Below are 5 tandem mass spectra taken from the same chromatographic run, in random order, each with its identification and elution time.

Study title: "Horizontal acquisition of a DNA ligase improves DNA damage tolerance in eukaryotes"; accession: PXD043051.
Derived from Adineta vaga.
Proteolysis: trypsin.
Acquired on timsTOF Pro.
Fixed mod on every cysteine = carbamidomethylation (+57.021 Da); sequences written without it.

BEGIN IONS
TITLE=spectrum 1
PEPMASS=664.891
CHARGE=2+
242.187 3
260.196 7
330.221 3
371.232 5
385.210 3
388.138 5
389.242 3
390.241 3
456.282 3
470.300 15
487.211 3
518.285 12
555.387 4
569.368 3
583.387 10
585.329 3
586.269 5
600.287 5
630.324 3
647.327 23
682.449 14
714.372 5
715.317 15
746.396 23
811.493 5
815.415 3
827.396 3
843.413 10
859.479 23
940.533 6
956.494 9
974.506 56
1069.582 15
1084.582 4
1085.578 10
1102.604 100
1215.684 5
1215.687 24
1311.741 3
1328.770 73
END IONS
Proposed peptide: LLKDLVEEEIK 99%
Marked peaks: y9 = 1102.604 | precursor = 1328.770 | y8 = 974.506 | y7 = 859.479 | y5 = 647.327 | y6 = 746.396 | b4 = 470.300 | b9 = 1069.582 | b6 = 682.449 | y4 = 518.285 | b5 = 583.387 | y9-NH3 = 1085.578 | y8-H2O = 956.494 | y2 = 260.196 | b8 = 940.533 | y3-H2O = 371.232 | y10 = 1215.684 | internal-EEE = 388.138 | b7 = 811.493 | a5 = 555.387 | y9-H2O = 1084.582 | y2-H2O = 242.187 | internal-KDLV = 456.282 | y3 = 389.242
RT (min): 53.2

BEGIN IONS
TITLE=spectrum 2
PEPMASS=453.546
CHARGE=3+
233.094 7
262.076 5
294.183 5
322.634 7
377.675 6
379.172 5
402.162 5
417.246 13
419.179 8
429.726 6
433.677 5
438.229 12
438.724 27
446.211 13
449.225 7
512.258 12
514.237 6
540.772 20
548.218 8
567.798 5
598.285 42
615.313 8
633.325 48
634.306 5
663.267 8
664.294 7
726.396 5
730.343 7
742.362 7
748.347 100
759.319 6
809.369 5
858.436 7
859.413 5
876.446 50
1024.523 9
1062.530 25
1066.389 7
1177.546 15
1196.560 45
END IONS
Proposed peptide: YDGFKDTDIER 99%
Marked peaks: y6 = 748.347 | y7 = 876.446 | y5 = 633.325 | y10²⁺ = 598.285 | y7²⁺ = 438.724 | y9-H2O = 1062.530 | y9²⁺ = 540.772 | y10-H2O = 1177.546 | y3 = 417.246 | y8²⁺ = 512.258 | y5-H2O = 615.313 | y7-H2O = 858.436 | y6-H2O = 730.343 | y7-H2O²⁺ = 429.726 | y7-NH3 = 859.413
RT (min): 30.0

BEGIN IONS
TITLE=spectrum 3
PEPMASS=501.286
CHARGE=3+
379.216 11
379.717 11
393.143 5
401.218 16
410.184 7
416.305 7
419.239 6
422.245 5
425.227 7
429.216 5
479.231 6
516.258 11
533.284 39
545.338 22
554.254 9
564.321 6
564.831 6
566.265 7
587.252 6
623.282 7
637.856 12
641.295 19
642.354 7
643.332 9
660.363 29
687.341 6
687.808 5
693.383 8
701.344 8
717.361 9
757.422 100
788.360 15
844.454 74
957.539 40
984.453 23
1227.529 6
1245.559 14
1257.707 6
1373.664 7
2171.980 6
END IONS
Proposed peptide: VQFGILSPDEIKR 99%
Marked peaks: y6 = 757.422 | y7 = 844.454 | y8 = 957.539 | y5 = 660.363 | y4 = 545.338 | y11²⁺ = 637.856 | y6²⁺ = 379.216 | y5-NH3 = 643.332 | y12-NH3²⁺ = 693.383 | y3 = 416.305 | y5-H2O = 642.354 | y10²⁺ = 564.321 | y11-NH3 = 1257.707
RT (min): 55.4

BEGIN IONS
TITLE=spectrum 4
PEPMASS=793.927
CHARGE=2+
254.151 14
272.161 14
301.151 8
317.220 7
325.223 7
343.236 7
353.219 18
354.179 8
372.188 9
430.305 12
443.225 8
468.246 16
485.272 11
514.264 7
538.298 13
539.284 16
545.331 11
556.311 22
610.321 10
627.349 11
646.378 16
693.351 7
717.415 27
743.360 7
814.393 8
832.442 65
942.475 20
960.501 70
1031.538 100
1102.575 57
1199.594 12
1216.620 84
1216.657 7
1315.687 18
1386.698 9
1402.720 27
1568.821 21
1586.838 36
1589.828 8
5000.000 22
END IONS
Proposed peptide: ALSVNAAQDATDLVAK 99%
Marked peaks: y10 = 1031.538 | y12 = 1216.620 | y9 = 960.501 | y8 = 832.442 | y11 = 1102.575 | precursor = 1586.838 | y7 = 717.415 | y14 = 1402.720 | b6 = 556.311 | y13 = 1315.687 | b4-H2O = 353.219 | y6 = 646.378 | b5-NH3 = 468.246 | b6-NH3 = 539.284 | b3 = 272.161 | b3-H2O = 254.151 | b6-H2O = 538.298 | y4 = 430.305 | y12-NH3 = 1199.594 | b7 = 627.349 | b5 = 485.272 | y5 = 545.331 | b7-NH3 = 610.321 | internal-SVNA = 372.188 | internal-SVN = 301.151 | y3 = 317.220 | y14-NH3²⁺ = 693.351
RT (min): 55.0

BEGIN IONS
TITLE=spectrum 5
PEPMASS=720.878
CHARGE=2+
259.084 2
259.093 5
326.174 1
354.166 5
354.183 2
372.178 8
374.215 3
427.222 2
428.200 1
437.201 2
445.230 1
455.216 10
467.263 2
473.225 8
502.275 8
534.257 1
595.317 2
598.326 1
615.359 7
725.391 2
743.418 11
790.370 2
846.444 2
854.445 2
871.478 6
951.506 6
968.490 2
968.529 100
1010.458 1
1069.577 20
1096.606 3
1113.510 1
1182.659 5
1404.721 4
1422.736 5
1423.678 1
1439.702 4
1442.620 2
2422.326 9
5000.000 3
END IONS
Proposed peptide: EELTPQQIQQAR 99%
Marked peaks: y8 = 968.529 | y9 = 1069.577 | y6 = 743.418 | b4-H2O = 455.216 | b4 = 473.225 | y4 = 502.275 | b3 = 372.178 | y5 = 615.359 | y7 = 871.478 | y8-NH3 = 951.506 | b2 = 259.093 | y10 = 1182.659 | b3-H2O = 354.166 | y3 = 374.215 | internal-PQQI = 467.263 | y7-NH3 = 854.445 | internal-PQQIQ = 595.317 | a4 = 445.230
RT (min): 32.4